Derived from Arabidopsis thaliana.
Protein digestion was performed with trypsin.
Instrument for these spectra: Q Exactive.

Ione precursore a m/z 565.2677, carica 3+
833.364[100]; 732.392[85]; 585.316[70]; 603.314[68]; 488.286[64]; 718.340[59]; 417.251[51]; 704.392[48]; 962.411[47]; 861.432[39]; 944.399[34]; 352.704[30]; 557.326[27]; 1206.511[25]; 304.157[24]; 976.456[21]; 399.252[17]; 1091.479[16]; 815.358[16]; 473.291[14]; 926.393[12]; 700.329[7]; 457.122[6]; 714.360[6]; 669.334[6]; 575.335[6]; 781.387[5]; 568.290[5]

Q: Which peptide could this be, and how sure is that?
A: LREWFEDDDALER (confident)

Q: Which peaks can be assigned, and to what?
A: 417.25 is y3 | 488.29 is y4 | 557.33 is a4 | 568.29 is b4-17 | 585.32 is b4 | 603.31 is y5 | 700.33 is y6-18 | 704.39 is a5 | 718.34 is y6 | 732.39 is b5 | 815.36 is y7-18 | 833.36 is y7 | 861.43 is b6 | 944.40 is y8-18 | 962.41 is y8 | 976.46 is b7 | 1091.48 is b8 | 1206.51 is b9